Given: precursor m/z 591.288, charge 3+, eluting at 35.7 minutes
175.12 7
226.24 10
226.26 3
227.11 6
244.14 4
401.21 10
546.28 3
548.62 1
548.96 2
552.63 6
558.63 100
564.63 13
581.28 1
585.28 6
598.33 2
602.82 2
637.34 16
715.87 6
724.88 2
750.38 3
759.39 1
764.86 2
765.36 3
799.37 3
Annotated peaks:
ion	m/z
y1 +R	175.12
y3 +PE	401.21
y13++	764.86
b2 +SR	244.14
b6	598.33
b10++	546.28
b11++ +L	602.82
b14++ +S(ph)PE	799.37
y13-H3PO4++	715.87
b2-NH3	227.11
b12-H3PO4++	637.34
b14-H3PO4++	750.38
precursor-H3PO4+++	558.63
precursor-H2O+++	585.28
y13++ isotope	765.36
Proposed peptides: {"SRPAVSYSSRLS(ph)PER": 0.90}
PTMs: phosphorylation on S12
Theoretical neutral mass: 1770.8414 Da
Share of listed intensity explained: 82%
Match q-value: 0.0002
Residues whose order the peaks leave open: S1-R2, P3-S6, Y7-R10, P13-E14

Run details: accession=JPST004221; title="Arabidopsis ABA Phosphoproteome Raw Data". The sample derives from Arabidopsis thaliana. Sample details: strain: Col-0; genotype: wild type; material: shoot; treatment: abscisic acid (ABA); dose: 50 µM; time: 90 min; extract: phosphopeptide enrichment (HAMMOC). Peptides were generated by digestion with trypsin. Tandem mass spectra were obtained on Q Exactive by means of HCD fragmentation.